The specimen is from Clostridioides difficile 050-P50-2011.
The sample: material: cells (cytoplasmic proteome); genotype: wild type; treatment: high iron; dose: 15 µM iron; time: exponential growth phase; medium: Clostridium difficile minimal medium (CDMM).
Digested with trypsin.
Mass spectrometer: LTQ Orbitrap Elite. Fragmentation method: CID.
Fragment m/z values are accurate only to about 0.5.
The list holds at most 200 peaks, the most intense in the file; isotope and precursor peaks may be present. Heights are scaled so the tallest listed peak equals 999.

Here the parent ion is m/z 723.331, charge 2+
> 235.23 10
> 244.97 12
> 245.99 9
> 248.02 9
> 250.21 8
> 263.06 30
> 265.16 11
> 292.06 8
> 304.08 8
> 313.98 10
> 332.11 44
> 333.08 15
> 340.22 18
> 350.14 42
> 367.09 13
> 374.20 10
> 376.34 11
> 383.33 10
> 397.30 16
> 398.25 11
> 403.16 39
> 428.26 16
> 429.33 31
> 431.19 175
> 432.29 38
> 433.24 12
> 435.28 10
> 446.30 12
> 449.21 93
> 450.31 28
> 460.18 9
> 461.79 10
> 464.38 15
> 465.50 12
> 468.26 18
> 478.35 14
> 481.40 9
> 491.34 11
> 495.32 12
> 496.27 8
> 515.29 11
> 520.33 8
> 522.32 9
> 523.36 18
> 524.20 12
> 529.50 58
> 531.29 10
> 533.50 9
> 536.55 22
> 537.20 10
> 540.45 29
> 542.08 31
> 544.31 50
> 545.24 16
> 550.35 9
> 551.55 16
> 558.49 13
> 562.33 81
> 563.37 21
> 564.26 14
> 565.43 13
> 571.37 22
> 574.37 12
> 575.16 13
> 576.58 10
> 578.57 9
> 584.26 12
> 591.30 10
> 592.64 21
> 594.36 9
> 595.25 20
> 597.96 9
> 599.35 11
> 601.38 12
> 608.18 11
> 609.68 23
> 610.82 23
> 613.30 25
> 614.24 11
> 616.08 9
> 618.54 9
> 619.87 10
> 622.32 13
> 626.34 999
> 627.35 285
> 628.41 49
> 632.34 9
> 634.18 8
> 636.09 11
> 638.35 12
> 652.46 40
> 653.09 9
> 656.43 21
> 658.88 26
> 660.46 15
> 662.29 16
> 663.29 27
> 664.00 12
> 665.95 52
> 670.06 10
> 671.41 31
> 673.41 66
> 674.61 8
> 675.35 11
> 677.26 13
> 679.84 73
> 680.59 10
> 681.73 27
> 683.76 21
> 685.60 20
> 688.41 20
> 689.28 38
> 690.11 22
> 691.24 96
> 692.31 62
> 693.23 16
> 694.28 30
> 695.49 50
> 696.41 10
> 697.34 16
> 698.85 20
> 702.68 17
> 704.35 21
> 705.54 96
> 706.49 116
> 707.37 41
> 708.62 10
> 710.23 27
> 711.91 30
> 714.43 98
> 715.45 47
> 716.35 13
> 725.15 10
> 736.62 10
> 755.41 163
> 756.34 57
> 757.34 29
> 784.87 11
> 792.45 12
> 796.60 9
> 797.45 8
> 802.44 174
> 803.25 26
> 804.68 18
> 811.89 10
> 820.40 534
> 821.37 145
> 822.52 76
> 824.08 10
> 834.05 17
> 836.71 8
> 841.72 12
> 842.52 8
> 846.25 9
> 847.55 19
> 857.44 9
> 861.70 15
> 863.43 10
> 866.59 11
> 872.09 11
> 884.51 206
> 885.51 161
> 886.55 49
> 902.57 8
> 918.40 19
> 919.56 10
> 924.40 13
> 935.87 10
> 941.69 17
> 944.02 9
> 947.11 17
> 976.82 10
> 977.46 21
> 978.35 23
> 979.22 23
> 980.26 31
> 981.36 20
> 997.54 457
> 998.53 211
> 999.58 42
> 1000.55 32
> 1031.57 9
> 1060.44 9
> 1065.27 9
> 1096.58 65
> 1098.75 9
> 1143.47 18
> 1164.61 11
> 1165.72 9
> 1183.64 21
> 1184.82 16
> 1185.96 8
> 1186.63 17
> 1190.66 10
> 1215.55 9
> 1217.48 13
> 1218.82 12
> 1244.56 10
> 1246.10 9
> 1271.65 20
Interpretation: DM[+15.9949]SVIEEPPQER
Confidence: firm
Modified residues: oxidation on M2; Monoisotopic mass: 1444.6504 Da; Intensity explained: 57%; Protein match: Transcription-repair-coupling factor (mfd, A0AAX3H1H5); Position in protein: 787-798; Neutral mass: 1444.647 Da; Stretches of unproven order: Q10-E11
Annotation:
- y3, 432.29
- y5, 626.34
- y6, 755.41
- y7, 884.51
- y8, 997.54
- y9, 1096.58
- y10, 1183.64
- y11^2, 665.95
- b2, 263.06
- b3, 350.14
- b4, 449.21
- b5, 562.33
- b6, 691.24
- b7, 820.40
- b11, 1271.65
- b3-H2O, 332.11
- b4-H2O, 431.19
- b5-H2O, 544.31
- b6-H2O, 673.41
- b7-H2O, 802.44
- precursor-H2O^2, 714.43
- y3 iso1, 433.24
- b4 iso1, 450.31
- b5-H2O iso1, 545.24
- b5 iso1, 563.37
- y5 iso1, 627.35
- y6 iso1, 756.34
- b7-H2O iso1, 803.25
- b7 iso1, 821.37
- y8 iso1, 998.53
- y10 iso1, 1184.82